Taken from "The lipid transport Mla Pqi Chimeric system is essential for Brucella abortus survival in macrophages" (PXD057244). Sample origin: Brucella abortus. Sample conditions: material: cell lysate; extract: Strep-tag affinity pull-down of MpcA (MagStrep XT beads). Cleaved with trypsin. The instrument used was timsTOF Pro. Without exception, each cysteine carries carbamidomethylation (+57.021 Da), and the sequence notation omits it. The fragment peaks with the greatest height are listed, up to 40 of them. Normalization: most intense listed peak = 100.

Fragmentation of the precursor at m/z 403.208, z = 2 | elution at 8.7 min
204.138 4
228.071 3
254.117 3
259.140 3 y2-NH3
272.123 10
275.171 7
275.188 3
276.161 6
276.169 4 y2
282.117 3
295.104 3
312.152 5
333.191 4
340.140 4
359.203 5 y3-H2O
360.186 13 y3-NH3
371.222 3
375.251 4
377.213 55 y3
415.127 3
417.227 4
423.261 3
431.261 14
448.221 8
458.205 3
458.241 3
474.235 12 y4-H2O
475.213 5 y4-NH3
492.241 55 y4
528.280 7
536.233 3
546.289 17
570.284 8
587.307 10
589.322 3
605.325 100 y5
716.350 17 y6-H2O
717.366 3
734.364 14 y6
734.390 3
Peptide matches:
1. AELDTTR (0.99)
Chemical formula: C32H56N10O14 | Cleavages seen: 5 of 6 | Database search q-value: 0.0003 | Taxon: Brucella abortus | Stretches of unproven order: T6-R7